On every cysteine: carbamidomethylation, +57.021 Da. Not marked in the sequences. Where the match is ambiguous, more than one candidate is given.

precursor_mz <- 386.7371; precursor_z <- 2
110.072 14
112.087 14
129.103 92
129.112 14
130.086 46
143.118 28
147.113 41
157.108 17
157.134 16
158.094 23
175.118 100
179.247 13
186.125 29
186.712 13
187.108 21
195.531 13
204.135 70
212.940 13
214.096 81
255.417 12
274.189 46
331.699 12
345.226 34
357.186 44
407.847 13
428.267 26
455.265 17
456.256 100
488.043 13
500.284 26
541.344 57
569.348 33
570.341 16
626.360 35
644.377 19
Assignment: RAEVLGK, probability 95%
Mods: none
Theoretical neutral mass: 771.4603 Da
Matched intensity: 51%
Backbone bonds with an ion: 4 of 6
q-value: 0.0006
Protein: Acetylornithine aminotransferase (argD, P9WPZ7)
Fragment matches:
110.072 14 <none>
112.087 14 <imm R-NH3>
129.103 92 <y1-H2O>
129.112 14 <a1>
130.086 46 <y1-NH3>
143.118 28 <none>
147.113 41 <y1>
157.108 17 <none>
157.134 16 <none>
158.094 23 <none>
175.118 100 <none>
179.247 13 <none>
186.125 29 <y2-H2O>
186.712 13 <none>
187.108 21 <y2-NH3>
195.531 13 <none>
204.135 70 <y2>
212.940 13 <none>
214.096 81 <none>
255.417 12 <none>
274.189 46 <none>
331.699 12 <none>
345.226 34 <none>
357.186 44 <b3>
407.847 13 <none>
428.267 26 <none>
455.265 17 <none>
456.256 100 <b4>
488.043 13 <none>
500.284 26 <none>
541.344 57 <a5>
569.348 33 <b5>
570.341 16 <none>
626.360 35 <b6>
644.377 19 <none>

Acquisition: Taxon: Mycobacterium tuberculosis. The sample: material: cells; medium: Middlebrook 7H9 with OADC; extract: whole-cell lysate, in-gel trypsin digest. Cleavage enzyme: trypsin. Acquisition was done on Q Exactive.